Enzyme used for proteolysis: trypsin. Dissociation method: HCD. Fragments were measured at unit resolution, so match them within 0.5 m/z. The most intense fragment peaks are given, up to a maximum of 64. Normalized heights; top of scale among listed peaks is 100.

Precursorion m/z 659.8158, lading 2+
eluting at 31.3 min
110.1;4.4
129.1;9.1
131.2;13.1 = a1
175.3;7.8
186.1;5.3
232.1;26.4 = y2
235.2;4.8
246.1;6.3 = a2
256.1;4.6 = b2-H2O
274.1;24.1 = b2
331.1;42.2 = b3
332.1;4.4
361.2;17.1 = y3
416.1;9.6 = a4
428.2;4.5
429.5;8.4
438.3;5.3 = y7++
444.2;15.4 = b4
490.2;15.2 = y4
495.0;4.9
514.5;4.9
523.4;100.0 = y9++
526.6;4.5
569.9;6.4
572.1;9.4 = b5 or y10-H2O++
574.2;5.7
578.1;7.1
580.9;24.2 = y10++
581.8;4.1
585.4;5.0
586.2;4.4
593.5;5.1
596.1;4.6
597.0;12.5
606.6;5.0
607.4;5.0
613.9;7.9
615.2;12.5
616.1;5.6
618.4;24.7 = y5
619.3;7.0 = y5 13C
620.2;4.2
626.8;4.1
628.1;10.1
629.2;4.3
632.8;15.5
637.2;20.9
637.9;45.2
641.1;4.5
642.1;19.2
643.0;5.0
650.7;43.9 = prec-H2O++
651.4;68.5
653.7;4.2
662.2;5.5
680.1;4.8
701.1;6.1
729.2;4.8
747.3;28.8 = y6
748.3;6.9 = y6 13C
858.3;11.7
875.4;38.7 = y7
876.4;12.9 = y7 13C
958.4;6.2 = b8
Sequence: [+57.0215]-TDGLQEKEEGR
Probability: 90%
PTMs: carbamidomethylation on the N-terminus
Formula: C52H87N17O23
Monoisotopic mass: 1317.6161 Da
Matched intensity: 55%
Backbone bonds with an ion: 9 of 10
Measured neutral mass: 1317.617 Da
Order not fixed by the main ion series: G10-R11